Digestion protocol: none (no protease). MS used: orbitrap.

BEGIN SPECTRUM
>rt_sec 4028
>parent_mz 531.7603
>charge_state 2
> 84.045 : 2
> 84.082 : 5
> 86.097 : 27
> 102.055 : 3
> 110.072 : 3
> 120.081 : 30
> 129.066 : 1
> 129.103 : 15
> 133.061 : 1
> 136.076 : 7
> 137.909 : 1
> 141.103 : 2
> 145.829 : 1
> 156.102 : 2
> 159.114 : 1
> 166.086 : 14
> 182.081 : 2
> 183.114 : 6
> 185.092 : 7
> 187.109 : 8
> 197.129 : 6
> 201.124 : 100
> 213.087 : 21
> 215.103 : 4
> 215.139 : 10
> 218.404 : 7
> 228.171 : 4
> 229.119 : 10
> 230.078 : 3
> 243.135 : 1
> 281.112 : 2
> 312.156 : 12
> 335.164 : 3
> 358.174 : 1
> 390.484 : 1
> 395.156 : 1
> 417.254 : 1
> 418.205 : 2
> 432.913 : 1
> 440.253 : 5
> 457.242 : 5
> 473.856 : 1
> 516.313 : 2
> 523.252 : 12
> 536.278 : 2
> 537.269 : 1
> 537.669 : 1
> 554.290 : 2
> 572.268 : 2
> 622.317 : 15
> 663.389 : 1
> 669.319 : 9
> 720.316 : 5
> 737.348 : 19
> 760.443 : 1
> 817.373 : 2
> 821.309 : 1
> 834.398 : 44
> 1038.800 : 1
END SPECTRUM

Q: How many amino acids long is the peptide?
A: Residue count: 9.

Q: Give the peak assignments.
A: imm. K-NH3 at 84.082, imm. L/I at 86.097, imm. F at 120.081, y1 at 166.086, internal-PD-CO at 185.092, internal-DV-CO at 187.109, a2 at 201.124, internal-PD at 213.087, internal-DV at 215.103, internal-VK at 228.171, b2 at 229.119, internal-ND at 230.078, y2 at 281.112, internal-PDV at 312.156, internal-KND at 358.174, y3 at 395.156, internal-PDVK at 440.253, internal-DVKN at 457.242, y4 at 523.252, internal-PDVKN at 554.290, y5 at 622.317, internal-PDVKND at 669.319, y6-NH3 at 720.316, y6 at 737.348, y7-NH3 at 817.373, y7 at 834.398

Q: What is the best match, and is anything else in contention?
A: {"DIPDVKNDF": "very strong"}

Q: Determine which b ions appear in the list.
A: b2.

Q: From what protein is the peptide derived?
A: Volume-regulated anion channel subunit LRRC8A (LRRC8A, Q8IWT6), residues 364 to 372 (other genes whose proteins hold it: 4).